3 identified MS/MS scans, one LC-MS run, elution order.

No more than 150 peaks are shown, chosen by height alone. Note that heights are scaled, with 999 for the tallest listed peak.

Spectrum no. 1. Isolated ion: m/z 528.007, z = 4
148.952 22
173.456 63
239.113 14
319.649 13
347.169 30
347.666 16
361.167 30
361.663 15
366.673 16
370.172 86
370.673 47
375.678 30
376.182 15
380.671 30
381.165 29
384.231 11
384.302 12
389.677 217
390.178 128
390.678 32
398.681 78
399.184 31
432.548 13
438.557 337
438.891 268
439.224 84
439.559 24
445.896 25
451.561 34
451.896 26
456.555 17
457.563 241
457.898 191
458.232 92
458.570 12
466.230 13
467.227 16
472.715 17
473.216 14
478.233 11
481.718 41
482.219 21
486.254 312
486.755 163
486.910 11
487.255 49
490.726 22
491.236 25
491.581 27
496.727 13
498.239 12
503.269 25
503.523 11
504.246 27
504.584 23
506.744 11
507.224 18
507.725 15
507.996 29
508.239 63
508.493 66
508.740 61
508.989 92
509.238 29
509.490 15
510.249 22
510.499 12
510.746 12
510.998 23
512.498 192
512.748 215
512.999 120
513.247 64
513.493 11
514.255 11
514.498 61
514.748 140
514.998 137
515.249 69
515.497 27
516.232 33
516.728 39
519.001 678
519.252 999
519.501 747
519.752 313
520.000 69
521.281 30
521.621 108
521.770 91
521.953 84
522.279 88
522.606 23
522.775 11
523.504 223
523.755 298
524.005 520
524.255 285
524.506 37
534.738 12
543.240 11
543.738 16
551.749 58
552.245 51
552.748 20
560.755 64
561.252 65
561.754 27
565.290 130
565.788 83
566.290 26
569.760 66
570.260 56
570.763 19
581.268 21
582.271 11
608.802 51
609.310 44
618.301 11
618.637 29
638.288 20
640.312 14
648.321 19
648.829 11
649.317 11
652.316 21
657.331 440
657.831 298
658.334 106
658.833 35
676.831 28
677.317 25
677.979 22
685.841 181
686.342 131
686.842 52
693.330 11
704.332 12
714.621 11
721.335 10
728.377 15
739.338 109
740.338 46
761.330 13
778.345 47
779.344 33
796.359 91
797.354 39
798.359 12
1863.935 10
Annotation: 486.254 -> y9^2+; 521.770 -> y10^2+ +A; 565.290 -> y11^2+ +S; 608.802 -> y12^2+ +S; 657.331 -> y13^2+ +P; 438.557 -> y13^3+; 685.841 -> y14^2+ +G; 457.563 -> y14^3+; 510.249 -> y16^3+ +GT; 239.113 -> b2 +HT; 467.227 -> b4 +VE; 581.268 -> b5 +N; 638.288 -> b6 +G; 319.649 -> b6^2+; 739.338 -> b7 +T; 370.172 -> b7^2+; 796.359 -> b8 +G; 398.681 -> b8^2+; 490.726 -> b10^2+ +PS; 569.760 -> b12^2+ +SA; 648.321 -> y13-H2O^2+; 676.831 -> y14-H2O^2+; 361.167 -> b7-H2O^2+; 361.663 -> b7-NH3^2+; 778.345 -> b8-H2O; 389.677 -> b8-H2O^2+; 481.718 -> b10-H2O^2+; 560.755 -> b12-H2O^2+; 561.252 -> b12-NH3^2+; 523.504 -> precursor-H2O^4+; 523.755 -> precursor-NH3^4+; 370.673 -> b7^2+ isotope; 390.178 -> b8-H2O^2+ isotope; 390.678 -> b8-H2O^2+ 2nd isotope; 399.184 -> b8^2+ isotope; 438.891 -> y13^3+ isotope; 439.224 -> y13^3+ 2nd isotope; 439.559 -> y13^3+ 3rd isotope; 457.898 -> y14^3+ isotope; 458.232 -> y14^3+ 2nd isotope; 458.570 -> y14^3+ 3rd isotope; 482.219 -> b10-H2O^2+ isotope; 486.755 -> y9^2+ isotope; 487.255 -> y9^2+ 2nd isotope; 524.005 -> precursor-NH3^4+ isotope; 524.255 -> precursor-NH3^4+ 2nd isotope; 524.506 -> precursor-NH3^4+ 3rd isotope; 561.754 -> b12-NH3^2+ isotope; 565.788 -> y11^2+ isotope; 566.290 -> y11^2+ 2nd isotope; 570.260 -> b12^2+ isotope; 570.763 -> b12^2+ 2nd isotope; 582.271 -> b5 isotope; 648.829 -> y13-H2O^2+ isotope; 657.831 -> y13^2+ isotope; 658.334 -> y13^2+ 2nd isotope; 658.833 -> y13^2+ 3rd isotope; 686.342 -> y14^2+ isotope; 686.842 -> y14^2+ 2nd isotope; 740.338 -> b7 isotope; 779.344 -> b8-H2O isotope
Putative peptide: HTVENGTGPSSAPDRGVNGTR
Reliability: 98%
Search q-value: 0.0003
Organism: Mus musculus
Residues the ladder does not order: H1-T2, V3-E4, P13-R21

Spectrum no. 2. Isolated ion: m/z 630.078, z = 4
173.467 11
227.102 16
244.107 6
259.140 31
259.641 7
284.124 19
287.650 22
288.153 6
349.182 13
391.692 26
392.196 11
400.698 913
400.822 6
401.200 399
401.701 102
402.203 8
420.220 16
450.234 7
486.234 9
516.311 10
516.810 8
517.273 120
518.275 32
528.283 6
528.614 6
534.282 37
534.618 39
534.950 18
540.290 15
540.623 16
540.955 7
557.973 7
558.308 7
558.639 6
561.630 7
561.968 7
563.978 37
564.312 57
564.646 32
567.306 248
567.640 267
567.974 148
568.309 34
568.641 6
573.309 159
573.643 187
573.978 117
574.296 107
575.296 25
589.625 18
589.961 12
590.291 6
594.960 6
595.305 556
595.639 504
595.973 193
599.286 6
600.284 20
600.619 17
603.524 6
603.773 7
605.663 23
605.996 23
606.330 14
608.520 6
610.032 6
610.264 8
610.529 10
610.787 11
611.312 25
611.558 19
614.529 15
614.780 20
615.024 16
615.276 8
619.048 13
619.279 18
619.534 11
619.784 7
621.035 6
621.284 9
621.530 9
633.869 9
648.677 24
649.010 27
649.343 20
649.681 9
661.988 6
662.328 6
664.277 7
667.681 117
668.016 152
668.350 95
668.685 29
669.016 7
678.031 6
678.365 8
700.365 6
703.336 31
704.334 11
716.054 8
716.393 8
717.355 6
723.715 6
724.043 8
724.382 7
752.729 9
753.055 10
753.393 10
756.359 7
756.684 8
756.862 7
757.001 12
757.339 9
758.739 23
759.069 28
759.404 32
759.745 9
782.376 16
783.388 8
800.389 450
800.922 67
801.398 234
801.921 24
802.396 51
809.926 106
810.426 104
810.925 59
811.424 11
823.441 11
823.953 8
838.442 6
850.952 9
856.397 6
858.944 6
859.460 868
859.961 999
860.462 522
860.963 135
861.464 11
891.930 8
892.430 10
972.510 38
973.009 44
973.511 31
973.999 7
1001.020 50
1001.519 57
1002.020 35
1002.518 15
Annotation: 349.182 -> y3 +SSR; 420.220 -> y4 +A; 517.273 -> y5 +P; 259.140 -> y5^2+; 574.296 -> y6 +G; 287.650 -> y6^2+; 703.336 -> y7 +E; 800.389 -> y8 +P; 400.698 -> y8^2+; 450.234 -> y9^2+ +V; 678.031 -> y20^3+; 758.739 -> y22^3+ +EL; 244.107 -> b2 +GW; 486.234 -> b4 +EL; 809.926 -> b15^2+; 540.290 -> b15^3+; 859.460 -> b16^2+ +V; 573.309 -> b16^3+; 605.663 -> b17^3+ +P; 972.510 -> b18^2+ +E; 648.677 -> b18^3+; 1001.020 -> b19^2+ +G; 667.681 -> b19^3+; 723.715 -> b21^3+ +PA; 752.729 -> b22^3+ +S; 782.376 -> y8-H2O; 391.692 -> y8-H2O^2+; 800.922 -> b15-H2O^2+; 850.952 -> b16-NH3^2+; 227.102 -> internal PE; 284.124 -> internal PEG; 288.153 -> internal VST; 259.641 -> y5^2+ isotope; 392.196 -> y8-H2O^2+ isotope; 401.200 -> y8^2+ isotope; 401.701 -> y8^2+ 2nd isotope; 402.203 -> y8^2+ 3rd isotope; 518.275 -> y5 isotope; 540.623 -> b15^3+ isotope; 540.955 -> b15^3+ 2nd isotope; 573.643 -> b16^3+ isotope; 573.978 -> b16^3+ 2nd isotope; 575.296 -> y6 isotope; 605.996 -> b17^3+ isotope; 606.330 -> b17^3+ 2nd isotope; 649.010 -> b18^3+ isotope; 649.343 -> b18^3+ 2nd isotope; 649.681 -> b18^3+ 3rd isotope; 668.016 -> b19^3+ isotope; 668.350 -> b19^3+ 2nd isotope; 668.685 -> b19^3+ 3rd isotope; 678.365 -> y20^3+ isotope; 704.334 -> y7 isotope; 724.043 -> b21^3+ isotope; 724.382 -> b21^3+ 2nd isotope; 759.069 -> y22^3+ isotope; 759.404 -> y22^3+ 2nd isotope; 759.745 -> y22^3+ 3rd isotope; 801.398 -> y8 isotope; 802.396 -> y8 2nd isotope; 810.426 -> b15^2+ isotope; 810.925 -> b15^2+ 2nd isotope; 811.424 -> b15^2+ 3rd isotope; 859.961 -> b16^2+ isotope; 860.462 -> b16^2+ 2nd isotope; 860.963 -> b16^2+ 3rd isotope; 973.009 -> b18^2+ isotope; 973.511 -> b18^2+ 2nd isotope; 1001.519 -> b19^2+ isotope; 1002.020 -> b19^2+ 2nd isotope; 1002.518 -> b19^2+ 3rd isotope
Putative peptide: GWELPGGRPRQPVSTVPEGPASSR
Reliability: 90%
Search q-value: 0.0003
Organism: Mus musculus
Residues the ladder does not order: G1-W2, E3-L4, P5-T15, S23-R24

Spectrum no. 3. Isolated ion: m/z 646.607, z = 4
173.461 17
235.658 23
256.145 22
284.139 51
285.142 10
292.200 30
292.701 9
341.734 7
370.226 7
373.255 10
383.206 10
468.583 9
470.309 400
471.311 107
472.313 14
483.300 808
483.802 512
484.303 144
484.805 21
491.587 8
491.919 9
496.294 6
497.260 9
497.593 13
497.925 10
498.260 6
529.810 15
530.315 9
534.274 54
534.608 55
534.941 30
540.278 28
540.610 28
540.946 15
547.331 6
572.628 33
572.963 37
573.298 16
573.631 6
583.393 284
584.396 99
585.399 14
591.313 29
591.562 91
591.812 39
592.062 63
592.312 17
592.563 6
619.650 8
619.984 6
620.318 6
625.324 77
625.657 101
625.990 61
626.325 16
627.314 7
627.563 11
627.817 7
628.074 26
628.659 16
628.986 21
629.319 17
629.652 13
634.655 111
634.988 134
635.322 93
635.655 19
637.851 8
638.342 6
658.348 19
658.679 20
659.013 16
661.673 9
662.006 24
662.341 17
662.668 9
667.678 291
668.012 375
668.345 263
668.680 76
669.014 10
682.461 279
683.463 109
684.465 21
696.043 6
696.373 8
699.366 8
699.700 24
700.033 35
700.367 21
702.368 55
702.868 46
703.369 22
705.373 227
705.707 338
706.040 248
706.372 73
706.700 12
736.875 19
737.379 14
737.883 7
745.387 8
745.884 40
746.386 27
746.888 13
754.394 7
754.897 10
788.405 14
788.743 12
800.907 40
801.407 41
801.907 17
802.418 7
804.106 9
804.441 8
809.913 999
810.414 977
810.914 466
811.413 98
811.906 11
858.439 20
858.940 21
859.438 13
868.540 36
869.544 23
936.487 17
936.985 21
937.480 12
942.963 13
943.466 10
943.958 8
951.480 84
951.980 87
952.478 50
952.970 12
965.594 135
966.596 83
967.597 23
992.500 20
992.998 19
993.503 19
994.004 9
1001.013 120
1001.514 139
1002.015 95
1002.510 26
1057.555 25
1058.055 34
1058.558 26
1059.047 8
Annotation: 373.255 -> y3 +VVR; 470.309 -> y4 +P; 235.658 -> y4^2+; 583.393 -> y5 +L; 292.200 -> y5^2+; 682.461 -> y6 +V; 341.734 -> y6^2+; 868.540 -> y7 +W; 965.594 -> y8 +P; 483.300 -> y8^2+; 547.331 -> y9^2+ +Q; 658.348 -> y17^3+; 370.226 -> b8^2+; 529.810 -> b10^2+ +YR; 637.851 -> b12^2+ +TD; 702.368 -> b13^2+ +E; 468.583 -> b13^3+; 745.884 -> b14^2+ +S; 497.593 -> b14^3+; 809.913 -> b15^2+ +Q; 540.278 -> b15^3+; 858.439 -> b16^2+ +P; 572.628 -> b16^3+; 951.480 -> b17^2+ +W; 634.655 -> b17^3+; 1001.013 -> b18^2+ +V; 667.678 -> b18^3+; 1057.555 -> b19^2+ +L; 705.373 -> b19^3+; 754.394 -> y13-H2O^2+; 754.897 -> y13-NH3^2+; 736.875 -> b14-H2O^2+; 800.907 -> b15-H2O^2+; 942.963 -> b17-NH3^2+; 992.500 -> b18-NH3^2+; 256.145 -> internal PW-CO; 284.139 -> internal PW; 383.206 -> internal PWV; 496.294 -> internal PWVL; 285.142 -> internal PW isotope; 292.701 -> y5^2+ isotope; 471.311 -> y4 isotope; 472.313 -> y4 2nd isotope; 483.802 -> y8^2+ isotope; 484.303 -> y8^2+ 2nd isotope; 484.805 -> y8^2+ 3rd isotope; 497.925 -> b14^3+ isotope; 498.260 -> b14^3+ 2nd isotope; 530.315 -> b10^2+ isotope; 540.610 -> b15^3+ isotope; 540.946 -> b15^3+ 2nd isotope; 572.963 -> b16^3+ isotope; 573.298 -> b16^3+ 2nd isotope; 573.631 -> b16^3+ 3rd isotope; 584.396 -> y5 isotope; 585.399 -> y5 2nd isotope; 634.988 -> b17^3+ isotope; 635.322 -> b17^3+ 2nd isotope; 635.655 -> b17^3+ 3rd isotope; 658.679 -> y17^3+ isotope; 659.013 -> y17^3+ 2nd isotope; 668.012 -> b18^3+ isotope; 668.345 -> b18^3+ 2nd isotope; 668.680 -> b18^3+ 3rd isotope; 683.463 -> y6 isotope; 684.465 -> y6 2nd isotope; 702.868 -> b13^2+ isotope; 703.369 -> b13^2+ 2nd isotope; 705.707 -> b19^3+ isotope; 706.040 -> b19^3+ 2nd isotope; 706.372 -> b19^3+ 3rd isotope; 737.379 -> b14-H2O^2+ isotope; 737.883 -> b14-H2O^2+ 2nd isotope; 746.386 -> b14^2+ isotope; 746.888 -> b14^2+ 2nd isotope; 801.407 -> b15-H2O^2+ isotope; 801.907 -> b15-H2O^2+ 2nd isotope; 810.414 -> b15^2+ isotope; 810.914 -> b15^2+ 2nd isotope; 811.413 -> b15^2+ 3rd isotope; 858.940 -> b16^2+ isotope; 859.438 -> b16^2+ 2nd isotope; 869.544 -> y7 isotope; 943.466 -> b17-NH3^2+ isotope; 951.980 -> b17^2+ isotope; 952.478 -> b17^2+ 2nd isotope; 966.596 -> y8 isotope; 967.597 -> y8 2nd isotope; 992.998 -> b18-NH3^2+ isotope; 993.503 -> b18-NH3^2+ 2nd isotope; 994.004 -> b18-NH3^2+ 3rd isotope; 1001.514 -> b18^2+ isotope; 1002.015 -> b18^2+ 2nd isotope; 1002.510 -> b18^2+ 3rd isotope; 1058.055 -> b19^2+ isotope; 1058.558 -> b19^2+ 2nd isotope
Putative peptide: KVNLGVGAYRTDESQPWVLPVVR
Reliability: 90%
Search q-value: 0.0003
Organism: Mus musculus
Residues the ladder does not order: K1-V6, G7-A8, Y9-R10, T11-D12, V21-R23

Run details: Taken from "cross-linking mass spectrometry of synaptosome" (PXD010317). The analysed material came from Mus musculus. Conditions of this sample: run type: fraction series; strain: C57BL/6; material: hippocampus; extract: synaptosome fraction; treatment: DSSO cross-linking; fraction: SCX fraction 19. The proteins underwent trypsin digestion. Tandem mass spectra were obtained on LTQ Orbitrap Elite by means of CID fragmentation.